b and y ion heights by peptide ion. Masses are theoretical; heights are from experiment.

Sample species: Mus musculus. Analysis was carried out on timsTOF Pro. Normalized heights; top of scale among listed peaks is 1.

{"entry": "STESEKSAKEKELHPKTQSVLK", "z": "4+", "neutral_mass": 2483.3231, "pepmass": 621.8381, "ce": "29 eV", "peaks": [[450.779, 0.54, "y8^2"], [534.204, 0.46, "b5"], [574.356, 0.32, "y5"], [640.372, 0.60, "y11^2"], [667.825, 0.89, "b12^2"], [675.404, 0.18, "y6"], [768.941, 0.46, "y13^2"], [792.897, 1.00, "b14^2"], [803.499, 0.55, "y7"], [820.368, 0.37, "b8"], [900.551, 0.08, "y8"]]}

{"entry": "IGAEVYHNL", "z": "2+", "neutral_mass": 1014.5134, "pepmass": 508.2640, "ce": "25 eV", "peaks": [[371.193, 0.43, "b4"], [383.204, 0.36, "y3"], [470.261, 0.43, "b5"], [546.267, 0.99, "y4"], [645.336, 0.47, "y5"], [770.383, 0.24, "b7"], [774.378, 0.26, "y6"], [845.415, 0.58, "y7"], [884.426, 0.24, "b8"], [902.437, 1.00, "y8"]]}

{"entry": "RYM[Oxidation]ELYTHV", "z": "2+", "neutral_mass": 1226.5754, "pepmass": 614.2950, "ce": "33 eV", "peaks": [[320.172, 0.35, "b2"], [356.193, 0.48, "y3"], [467.207, 0.18, "b3"], [519.256, 0.36, "y4"], [596.250, 0.55, "b4"], [632.340, 0.31, "y5"], [709.334, 0.55, "b5"], [761.383, 0.33, "y6"], [872.397, 0.45, "b6"], [973.445, 1.00, "b7"]]}

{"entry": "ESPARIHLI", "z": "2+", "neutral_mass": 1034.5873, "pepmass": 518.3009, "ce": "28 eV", "peaks": [[382.245, 0.30, "y3"], [495.329, 0.57, "y4"], [541.273, 0.73, "b5"], [651.430, 0.55, "y5"], [654.357, 0.60, "b6"], [722.467, 0.21, "y6"], [791.416, 0.94, "b7"], [819.520, 1.00, "y7"], [904.500, 0.30, "b8"], [906.552, 0.38, "y8"]]}

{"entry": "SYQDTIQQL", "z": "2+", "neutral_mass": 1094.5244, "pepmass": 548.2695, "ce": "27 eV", "peaks": [[379.161, 0.49, "b3"], [388.219, 0.39, "y3"], [494.188, 0.19, "b4"], [501.303, 0.26, "y4"], [595.236, 1.00, "b5"], [602.351, 0.22, "y5"], [708.320, 0.75, "b6"], [717.378, 0.22, "y6"], [836.378, 0.32, "b7"], [845.436, 0.20, "y7"], [964.437, 0.30, "b8"], [1008.500, 0.18, "y8"]]}

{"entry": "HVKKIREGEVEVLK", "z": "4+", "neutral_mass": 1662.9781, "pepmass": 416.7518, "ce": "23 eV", "peaks": [[303.708, 0.19, "b5^2"], [359.265, 0.28, "y3"], [474.791, 0.19, "b8^2"], [488.308, 0.48, "y4"], [493.325, 0.20, "b4"], [529.796, 0.23, "y9^2"], [539.312, 1.00, "b9^2"], [586.338, 0.12, "y10^2"], [587.376, 0.17, "y5"], [588.846, 0.17, "b10^2"], [606.409, 0.11, "b5"], [650.385, 0.14, "y11^2"], [653.367, 0.95, "b11^2"], [702.902, 0.17, "b12^2"], [714.433, 0.19, "y12^2"], [716.419, 0.09, "y6"], [762.510, 0.05, "b6"]]}